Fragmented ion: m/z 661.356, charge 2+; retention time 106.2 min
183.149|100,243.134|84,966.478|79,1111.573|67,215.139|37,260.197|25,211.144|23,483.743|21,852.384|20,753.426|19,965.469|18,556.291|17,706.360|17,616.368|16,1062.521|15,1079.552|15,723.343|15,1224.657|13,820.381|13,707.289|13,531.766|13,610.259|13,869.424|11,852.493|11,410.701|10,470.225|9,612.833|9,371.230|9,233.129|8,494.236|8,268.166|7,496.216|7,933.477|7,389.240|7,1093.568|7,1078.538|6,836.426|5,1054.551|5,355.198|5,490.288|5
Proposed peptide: PIGSDVHNIELK
P(correct): 0.99
Close rivals: none found
Elemental formula: C58H96N16O19 | Explained intensity: 66% | Bond coverage: 10 of 11 | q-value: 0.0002 | Taxon: Chlorobaculum tepidum | Termini: one end was not made by the enzyme
Peaks accounted for: {"183.149": "a2", "211.144": "b2", "215.139": "internal IE-CO", "243.134": "internal IE", "260.197": "y2", "268.166": "b3", "355.198": "b4", "371.230": "y3-H2O", "389.240": "y3", "410.701": "b8²⁺", "470.225": "b5", "494.236": "internal HNIE", "531.766": "b10²⁺", "556.291": "y10²⁺", "612.833": "y11²⁺", "616.368": "y5", "753.426": "y6", "852.493": "y7", "933.477": "b9", "1054.551": "y9", "1062.521": "b10", "1093.568": "y10-H2O", "1111.573": "y10", "1224.657": "y11"}

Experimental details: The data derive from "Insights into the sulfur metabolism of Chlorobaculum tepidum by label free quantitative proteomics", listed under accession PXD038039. The material is from Chlorobaculum tepidum TLS. The sample: material: whole cell lysate; time: 40 hours post incubation. Proteolytic enzyme: trypsin. Fragmentation type: HCD.